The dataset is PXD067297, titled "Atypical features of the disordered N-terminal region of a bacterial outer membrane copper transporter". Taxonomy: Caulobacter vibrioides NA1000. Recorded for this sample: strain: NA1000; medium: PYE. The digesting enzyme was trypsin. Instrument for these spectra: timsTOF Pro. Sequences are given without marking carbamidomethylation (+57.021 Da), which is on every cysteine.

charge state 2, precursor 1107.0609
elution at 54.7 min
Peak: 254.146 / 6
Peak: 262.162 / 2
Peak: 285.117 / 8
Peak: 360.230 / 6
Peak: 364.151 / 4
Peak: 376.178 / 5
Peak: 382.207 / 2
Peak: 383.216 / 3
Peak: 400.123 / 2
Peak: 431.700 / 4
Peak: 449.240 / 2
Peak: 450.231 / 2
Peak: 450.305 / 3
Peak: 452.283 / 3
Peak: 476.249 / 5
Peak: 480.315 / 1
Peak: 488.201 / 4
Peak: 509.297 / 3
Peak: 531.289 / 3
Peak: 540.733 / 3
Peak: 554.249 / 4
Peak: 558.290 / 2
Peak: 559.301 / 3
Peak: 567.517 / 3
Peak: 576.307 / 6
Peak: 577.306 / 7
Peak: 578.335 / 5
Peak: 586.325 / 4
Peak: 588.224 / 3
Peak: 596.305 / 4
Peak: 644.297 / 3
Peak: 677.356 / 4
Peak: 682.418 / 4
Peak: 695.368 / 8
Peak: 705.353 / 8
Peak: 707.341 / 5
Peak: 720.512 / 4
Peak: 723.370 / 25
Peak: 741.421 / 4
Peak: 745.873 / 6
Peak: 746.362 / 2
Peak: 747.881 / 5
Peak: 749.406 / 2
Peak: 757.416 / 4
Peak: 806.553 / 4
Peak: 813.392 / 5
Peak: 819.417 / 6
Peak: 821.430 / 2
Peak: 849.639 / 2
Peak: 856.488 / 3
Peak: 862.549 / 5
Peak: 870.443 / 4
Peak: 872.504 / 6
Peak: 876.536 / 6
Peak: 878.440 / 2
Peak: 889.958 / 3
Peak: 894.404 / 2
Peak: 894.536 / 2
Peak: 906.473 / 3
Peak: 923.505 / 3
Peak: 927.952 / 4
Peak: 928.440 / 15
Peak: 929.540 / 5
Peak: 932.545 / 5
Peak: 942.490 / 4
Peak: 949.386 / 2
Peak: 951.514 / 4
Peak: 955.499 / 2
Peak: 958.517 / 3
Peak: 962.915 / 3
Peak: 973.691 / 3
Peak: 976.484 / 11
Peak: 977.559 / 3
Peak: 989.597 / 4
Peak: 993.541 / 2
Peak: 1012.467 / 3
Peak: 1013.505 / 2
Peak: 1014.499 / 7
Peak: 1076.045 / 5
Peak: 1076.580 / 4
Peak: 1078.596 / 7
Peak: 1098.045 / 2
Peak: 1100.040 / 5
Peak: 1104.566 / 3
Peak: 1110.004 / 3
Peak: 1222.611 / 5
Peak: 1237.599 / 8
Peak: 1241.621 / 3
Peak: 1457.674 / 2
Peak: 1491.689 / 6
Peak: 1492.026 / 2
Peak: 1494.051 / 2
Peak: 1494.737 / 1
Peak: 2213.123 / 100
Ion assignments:
285.12  y2
360.23  b3
558.29  b5-H2O
576.31  b5
588.22  y5
705.35  b6-H2O
723.37  b6
745.87  y14(2+)
819.42  y15(2+)
958.52  b9-H2O
1076.58  a10
1098.05  precursor-H2O(2+)
1104.57  b10
1237.60  y11
Sequence: LFVTDFPGVQPPTLITSDHE (75%)
Observed mass: 2212.107 Da